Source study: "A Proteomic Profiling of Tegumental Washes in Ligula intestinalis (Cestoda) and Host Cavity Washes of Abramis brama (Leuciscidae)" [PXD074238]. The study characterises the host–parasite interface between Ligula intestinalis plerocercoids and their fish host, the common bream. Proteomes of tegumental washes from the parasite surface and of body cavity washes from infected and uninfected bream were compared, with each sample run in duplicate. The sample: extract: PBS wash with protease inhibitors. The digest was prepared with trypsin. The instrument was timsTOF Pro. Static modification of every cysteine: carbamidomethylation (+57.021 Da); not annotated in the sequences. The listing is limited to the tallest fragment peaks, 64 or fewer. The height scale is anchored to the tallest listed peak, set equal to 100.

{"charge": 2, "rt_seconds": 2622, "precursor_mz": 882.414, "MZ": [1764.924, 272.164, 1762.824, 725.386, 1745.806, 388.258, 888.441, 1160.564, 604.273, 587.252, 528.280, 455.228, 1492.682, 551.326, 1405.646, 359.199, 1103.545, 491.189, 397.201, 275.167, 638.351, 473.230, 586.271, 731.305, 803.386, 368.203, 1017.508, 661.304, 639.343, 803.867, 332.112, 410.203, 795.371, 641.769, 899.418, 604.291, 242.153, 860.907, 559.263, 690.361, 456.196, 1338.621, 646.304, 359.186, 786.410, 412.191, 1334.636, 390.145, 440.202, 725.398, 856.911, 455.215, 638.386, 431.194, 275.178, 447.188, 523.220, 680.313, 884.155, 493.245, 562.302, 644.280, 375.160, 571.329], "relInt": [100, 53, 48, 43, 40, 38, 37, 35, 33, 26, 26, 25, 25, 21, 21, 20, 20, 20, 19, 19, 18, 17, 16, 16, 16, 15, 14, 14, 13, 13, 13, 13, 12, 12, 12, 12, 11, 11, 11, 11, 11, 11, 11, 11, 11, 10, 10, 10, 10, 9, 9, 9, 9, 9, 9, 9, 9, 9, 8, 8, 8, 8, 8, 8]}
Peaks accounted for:
275.167 → y2 +QK
388.258 → y3 +L
551.326 → y4 +Y
638.351 → y5 +S
725.386 → y6 +S
888.441 → y7 +Y
1103.545 → y9 +SQ
1160.564 → y10 +G
646.304 → y11++ +M
1405.646 → y12 +N
1492.682 → y13 +S
803.386 → y14++ +L
272.164 → b3 +SAL
359.186 → b4 +S
473.230 → b5 +N
604.273 → b6 +M
661.304 → b7 +G
455.228 → b5-H2O
586.271 → b6-H2O
587.252 → b6-NH3
644.280 → b7-NH3
731.305 → b8-NH3
242.153 → int. LQ
390.145 → int. SNMG
Top hit: SALSNMGSQYSSYLQK
Conf.: 99%
Modifications: none; Chemical formula: C75H118N20O27S; Monoisotopic mass: 1762.8196 Da; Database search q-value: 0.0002